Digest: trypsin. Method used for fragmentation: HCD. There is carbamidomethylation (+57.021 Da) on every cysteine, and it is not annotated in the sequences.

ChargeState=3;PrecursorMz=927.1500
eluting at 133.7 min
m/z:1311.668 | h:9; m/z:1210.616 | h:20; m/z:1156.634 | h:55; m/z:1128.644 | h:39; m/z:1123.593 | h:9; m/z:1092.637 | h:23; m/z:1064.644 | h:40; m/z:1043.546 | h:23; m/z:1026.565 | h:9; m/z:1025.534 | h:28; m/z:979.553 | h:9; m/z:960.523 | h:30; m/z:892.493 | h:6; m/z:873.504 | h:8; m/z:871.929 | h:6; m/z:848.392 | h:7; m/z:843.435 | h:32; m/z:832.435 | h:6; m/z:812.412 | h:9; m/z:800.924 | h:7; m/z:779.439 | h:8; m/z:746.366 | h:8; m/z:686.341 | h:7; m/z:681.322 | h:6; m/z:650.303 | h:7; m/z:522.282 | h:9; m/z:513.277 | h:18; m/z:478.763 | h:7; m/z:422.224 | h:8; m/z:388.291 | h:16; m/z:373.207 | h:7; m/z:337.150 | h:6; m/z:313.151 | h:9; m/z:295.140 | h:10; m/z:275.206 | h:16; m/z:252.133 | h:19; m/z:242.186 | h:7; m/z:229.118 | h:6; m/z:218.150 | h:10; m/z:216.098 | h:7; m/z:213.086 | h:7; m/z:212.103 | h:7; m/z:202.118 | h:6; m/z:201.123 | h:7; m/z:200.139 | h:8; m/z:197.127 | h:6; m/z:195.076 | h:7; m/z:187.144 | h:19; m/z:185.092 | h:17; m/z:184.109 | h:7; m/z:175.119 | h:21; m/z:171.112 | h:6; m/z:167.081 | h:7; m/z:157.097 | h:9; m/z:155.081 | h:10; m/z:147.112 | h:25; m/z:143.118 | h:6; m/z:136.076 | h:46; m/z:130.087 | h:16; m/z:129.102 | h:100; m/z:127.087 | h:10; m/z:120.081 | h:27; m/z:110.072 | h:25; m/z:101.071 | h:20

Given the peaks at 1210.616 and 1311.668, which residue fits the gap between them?
Between the peaks lies a gap of 101.052, matching threonine (T), for which the residue mass is 101.048.

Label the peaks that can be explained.
101.071 (imm. Q); 129.102 (y1-H2O); 130.087 (y1-NH3); 136.076 (imm. Y); 147.112 (y1); 275.206 (y2); 295.140 (int. PSQ-H2O); 313.151 (int. PSQ); 388.291 (y3); 422.224 (b7++); 478.763 (b8++); 513.277 (b9-H2O++); 522.282 (b9++); 779.439 (b7-CH4SO); 812.412 (y14++); 843.435 (b7); 873.504 (y7); 960.523 (y8); 979.553 (b9-CH4SO); 1025.534 (b9-H2O); 1043.546 (b9); 1092.637 (b10-CH4SO); 1123.593 (y9); 1128.644 (a10); 1156.634 (b10); 1210.616 (y10); 1311.668 (y11)

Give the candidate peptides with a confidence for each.
SM[Oxidation]LRPLELSLPSQTSYSENEILKK
How sure: 90%
Next best: none

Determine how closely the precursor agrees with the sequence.
Expected m/z 927.1564; deviation -6.9 ppm.

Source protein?
Uveal autoantigen with coiled-coil domains and ankyrin repeats (UACA, Q9BZF9), residues 421 to 444.

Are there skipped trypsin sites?
Yes; the enzyme missed 1, after K23.